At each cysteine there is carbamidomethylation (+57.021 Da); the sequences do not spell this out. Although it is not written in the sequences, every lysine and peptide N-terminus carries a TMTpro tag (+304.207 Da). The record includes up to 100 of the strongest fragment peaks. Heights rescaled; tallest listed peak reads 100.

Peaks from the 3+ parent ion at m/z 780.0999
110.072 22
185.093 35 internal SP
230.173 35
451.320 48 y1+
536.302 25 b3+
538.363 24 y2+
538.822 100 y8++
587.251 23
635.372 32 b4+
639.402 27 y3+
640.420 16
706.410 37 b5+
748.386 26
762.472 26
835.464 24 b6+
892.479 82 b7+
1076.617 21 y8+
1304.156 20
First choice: GSSVAEGVSPSPPTAATSK (90%)
Precursor error: +4.5 ppm; Bond coverage: 9 of 18; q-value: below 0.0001; Protein match: Microtubule cross-linking factor 3 (Mtcl3, Q6NZL0); Organism: Mus musculus; Neutral mass: 2337.278 Da; Order taken from the database: G1-S3, V8-S11, P12-A16

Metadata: The sample was sourced from Mus musculus. Proteolysis was carried out with trypsin. Data were collected on Orbitrap Fusion Lumos.